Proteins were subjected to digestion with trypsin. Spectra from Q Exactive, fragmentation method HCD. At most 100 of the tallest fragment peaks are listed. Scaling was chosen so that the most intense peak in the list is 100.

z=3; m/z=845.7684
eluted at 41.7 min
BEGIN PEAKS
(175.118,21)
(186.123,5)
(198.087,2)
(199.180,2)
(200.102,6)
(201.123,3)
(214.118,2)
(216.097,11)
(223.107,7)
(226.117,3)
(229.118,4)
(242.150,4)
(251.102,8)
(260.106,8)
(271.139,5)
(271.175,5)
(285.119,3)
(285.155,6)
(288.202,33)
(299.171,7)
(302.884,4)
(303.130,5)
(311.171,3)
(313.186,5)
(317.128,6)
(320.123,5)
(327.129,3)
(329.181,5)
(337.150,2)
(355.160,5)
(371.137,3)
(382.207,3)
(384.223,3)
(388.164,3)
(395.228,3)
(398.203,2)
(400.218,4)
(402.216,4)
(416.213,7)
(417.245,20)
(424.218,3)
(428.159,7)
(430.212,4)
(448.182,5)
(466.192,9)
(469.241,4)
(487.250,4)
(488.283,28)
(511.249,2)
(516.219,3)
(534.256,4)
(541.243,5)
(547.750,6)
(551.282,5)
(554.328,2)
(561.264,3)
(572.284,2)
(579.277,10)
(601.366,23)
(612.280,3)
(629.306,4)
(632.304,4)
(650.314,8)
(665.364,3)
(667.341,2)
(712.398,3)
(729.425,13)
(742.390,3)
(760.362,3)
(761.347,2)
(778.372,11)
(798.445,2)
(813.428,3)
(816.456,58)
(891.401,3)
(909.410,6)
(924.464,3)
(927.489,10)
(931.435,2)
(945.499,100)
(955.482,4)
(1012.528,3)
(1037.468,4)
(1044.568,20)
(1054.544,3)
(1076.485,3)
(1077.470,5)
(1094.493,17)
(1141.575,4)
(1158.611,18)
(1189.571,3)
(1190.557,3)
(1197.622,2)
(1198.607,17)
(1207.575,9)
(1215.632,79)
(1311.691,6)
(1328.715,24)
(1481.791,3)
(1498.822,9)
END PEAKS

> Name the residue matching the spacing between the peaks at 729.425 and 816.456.
A residue mass of 87.032, that of serine (S), matches the observed gap of 87.031.

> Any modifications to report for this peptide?
No modifications to list.

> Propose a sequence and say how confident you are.
YSSQLAQMQGLIGNVESQLAEIR (firm, 99%)

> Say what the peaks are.
mz,ion
175.12,y1+
186.12,int(NV-CO)
198.09,int(SQ-H2O)
200.10,int(AQ)
201.12,int(VE-CO)
214.12,int(NV)
216.10,int(SQ)
223.11,a2+
229.12,int(VE)
242.15,int(QL)
251.10,b2+
260.11,int(QM)
271.14,int(GNV)
271.18,y2-NH3+
285.12,int(SSQ-H2O)
285.16,int(IGN)
288.20,y2+
299.17,int(QGL)
303.13,int(SSQ)
311.17,int(SQL-H2O)
313.19,int(QLA)
317.13,int(MQG)
320.12,b3-H2O+
329.18,int(SQL)
384.22,int(IGNV)
388.16,int(QMQ)
400.22,y3-NH3+
416.21,int(SSQL)
417.25,y3+
430.21,int(MQGL)
448.18,b4-H2O+
466.19,b4+
488.28,y4+
551.28,a5+
561.26,b5-H2O+
579.28,b5+
601.37,y5+
632.30,b6-H2O+
650.31,b6+
712.40,y6-NH3+
729.43,y6+
760.36,b7-H2O+
761.35,b7-NH3+
778.37,b7+
798.45,y7-H2O+
816.46,y7+
891.40,b8-H2O+
909.41,b8+
927.49,y8-H2O+
945.50,y8+
1037.47,b9+
1044.57,y9+
1076.49,b10-H2O+
1077.47,b10-NH3+
1094.49,b10+
1141.58,y10-NH3+
1158.61,y10+
1189.57,b11-H2O+
1190.56,b11-NH3+
1197.62,y11-H2O+
1198.61,y11-NH3+
1207.58,b11+
1215.63,y11+
1311.69,y12-NH3+
1328.72,y12+
1481.79,y14-NH3+
1498.82,y14+

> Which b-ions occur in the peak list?
b2, b4, b5, b6, b7, b8, b9, b10 and b11.

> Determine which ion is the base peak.
m/z 945.499: y8+, the last 8 residues (ESQLAEIR), charge 1+.

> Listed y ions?
y1, y2, y3, y4, y5, y6, y7, y8, y9, y10, y11, y12 and y14.